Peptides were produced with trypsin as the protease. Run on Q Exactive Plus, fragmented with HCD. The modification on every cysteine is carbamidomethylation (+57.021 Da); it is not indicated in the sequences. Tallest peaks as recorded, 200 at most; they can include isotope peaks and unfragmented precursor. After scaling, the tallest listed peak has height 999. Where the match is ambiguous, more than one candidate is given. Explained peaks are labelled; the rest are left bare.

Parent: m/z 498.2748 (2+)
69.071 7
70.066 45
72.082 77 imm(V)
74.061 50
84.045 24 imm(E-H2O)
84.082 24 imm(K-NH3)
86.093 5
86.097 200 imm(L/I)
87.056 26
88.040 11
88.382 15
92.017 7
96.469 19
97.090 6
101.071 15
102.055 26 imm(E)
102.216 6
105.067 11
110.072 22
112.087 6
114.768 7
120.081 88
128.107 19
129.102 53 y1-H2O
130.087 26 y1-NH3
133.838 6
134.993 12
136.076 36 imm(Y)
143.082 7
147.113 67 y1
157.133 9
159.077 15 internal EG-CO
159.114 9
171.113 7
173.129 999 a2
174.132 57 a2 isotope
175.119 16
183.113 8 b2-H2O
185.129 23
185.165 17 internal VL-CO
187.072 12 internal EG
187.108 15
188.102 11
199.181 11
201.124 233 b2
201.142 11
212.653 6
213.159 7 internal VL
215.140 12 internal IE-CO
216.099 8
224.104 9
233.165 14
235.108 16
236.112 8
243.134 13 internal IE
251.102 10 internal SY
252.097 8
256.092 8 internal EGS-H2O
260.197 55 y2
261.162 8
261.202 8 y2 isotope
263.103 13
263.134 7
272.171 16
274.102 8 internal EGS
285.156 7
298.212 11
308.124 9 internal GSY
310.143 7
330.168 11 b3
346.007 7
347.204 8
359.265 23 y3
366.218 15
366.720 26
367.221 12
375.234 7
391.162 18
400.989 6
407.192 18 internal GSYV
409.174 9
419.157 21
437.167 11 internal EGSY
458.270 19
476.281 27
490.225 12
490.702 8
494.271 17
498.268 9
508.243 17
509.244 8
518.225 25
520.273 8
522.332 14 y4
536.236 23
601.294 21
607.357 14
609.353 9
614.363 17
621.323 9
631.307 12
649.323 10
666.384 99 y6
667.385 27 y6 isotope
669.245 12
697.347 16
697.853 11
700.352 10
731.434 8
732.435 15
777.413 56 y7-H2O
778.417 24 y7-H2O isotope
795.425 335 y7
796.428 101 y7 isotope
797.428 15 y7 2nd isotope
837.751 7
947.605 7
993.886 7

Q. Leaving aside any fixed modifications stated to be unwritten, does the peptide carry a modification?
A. None.

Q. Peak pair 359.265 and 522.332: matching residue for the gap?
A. A residue mass of 163.063, that of tyrosine (Y), matches the observed gap of 163.067.

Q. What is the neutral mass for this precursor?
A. Mass (neutral) 994.535 Da, computed as (m/z − 1.00728) × 2.

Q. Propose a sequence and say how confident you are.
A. SIEGSYVLK
ID confidence: confident, 99%

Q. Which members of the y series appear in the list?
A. y1, y2, y3, y4, y6 and y7.

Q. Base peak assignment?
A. m/z 173.129: a2, the first 2 residues (SI), charge 1+, minus CO.

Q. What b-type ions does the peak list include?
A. b2 and b3.

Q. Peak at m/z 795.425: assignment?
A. That's y7 at m/z 795.425, in other words the last 7 residues (EGSYVLK), charge 1+.